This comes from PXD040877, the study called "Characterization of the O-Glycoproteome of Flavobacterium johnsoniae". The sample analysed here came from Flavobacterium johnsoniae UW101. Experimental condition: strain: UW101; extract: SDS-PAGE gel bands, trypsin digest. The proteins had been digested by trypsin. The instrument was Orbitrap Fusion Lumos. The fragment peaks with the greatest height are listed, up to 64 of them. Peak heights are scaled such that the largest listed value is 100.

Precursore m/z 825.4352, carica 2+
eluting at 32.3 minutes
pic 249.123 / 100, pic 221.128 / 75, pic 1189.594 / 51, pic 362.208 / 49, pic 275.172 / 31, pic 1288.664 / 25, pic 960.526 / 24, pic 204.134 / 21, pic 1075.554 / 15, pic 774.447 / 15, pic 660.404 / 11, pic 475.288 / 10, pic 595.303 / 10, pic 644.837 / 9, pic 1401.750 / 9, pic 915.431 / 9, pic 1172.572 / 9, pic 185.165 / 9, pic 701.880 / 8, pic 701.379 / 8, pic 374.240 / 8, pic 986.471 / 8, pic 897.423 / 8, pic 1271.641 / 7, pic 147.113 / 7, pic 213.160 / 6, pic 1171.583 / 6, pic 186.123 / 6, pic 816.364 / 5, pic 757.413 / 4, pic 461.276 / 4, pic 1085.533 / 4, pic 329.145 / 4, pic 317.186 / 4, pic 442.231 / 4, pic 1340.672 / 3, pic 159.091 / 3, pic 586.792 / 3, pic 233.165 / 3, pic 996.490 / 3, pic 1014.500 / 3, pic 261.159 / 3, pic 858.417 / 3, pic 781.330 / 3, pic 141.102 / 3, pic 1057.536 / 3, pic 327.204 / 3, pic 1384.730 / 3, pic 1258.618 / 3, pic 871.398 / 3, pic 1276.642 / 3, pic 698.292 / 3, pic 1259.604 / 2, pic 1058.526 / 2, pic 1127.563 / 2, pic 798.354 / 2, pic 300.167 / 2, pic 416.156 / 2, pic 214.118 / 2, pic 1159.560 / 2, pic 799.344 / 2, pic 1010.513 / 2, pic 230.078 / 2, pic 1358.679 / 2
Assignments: [(147.113, "y1"), (204.134, "y2"), (275.172, "y3"), (374.240, "y4"), (475.288, "y5"), (660.404, "y6"), (774.447, "y7"), (960.526, "y8"), (1075.554, "y9"), (1189.594, "y10"), (595.303, "y10²⁺"), (1288.664, "y11"), (644.837, "y11²⁺"), (1401.750, "y12"), (701.379, "y12²⁺"), (249.123, "b2"), (362.208, "b3"), (461.276, "b4"), (1276.642, "b10"), (186.123, "y2-H2O"), (757.413, "y7-NH3"), (1057.536, "y9-H2O"), (1058.526, "y9-NH3"), (1171.583, "y10-H2O"), (1172.572, "y10-NH3"), (586.792, "y10-NH3²⁺"), (1271.641, "y11-NH3"), (1384.730, "y12-NH3"), (858.417, "b7-H2O"), (1258.618, "b10-H2O"), (1259.604, "b10-NH3"), (1358.679, "b11-NH3"), (221.128, "a2"), (185.165, "int. LV-CO"), (213.160, "int. LV"), (214.118, "int. VN"), (230.078, "int. ND"), (233.165, "int. FL-CO"), (261.159, "int. FL"), (300.167, "int. NK[Carbamidomethyl]"), (327.204, "int. LVN"), (329.145, "int. VND"), (416.156, "int. NDW"), (442.231, "int. LVND"), (159.091, "Imm-W"), (701.880, "y12²⁺ 13C")]
Proposed peptide: TFLVNDWNK[Carbamidomethyl]TVAGK - high
PTMs: carbamidomethylation on K9; Molecular formula: C75H116N20O22; Calculated monoisotopic mass: 1648.8573 Da; Bond coverage: 12 of 13; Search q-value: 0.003; Organism: Flavobacterium johnsoniae; Neutral mass: 1648.856 Da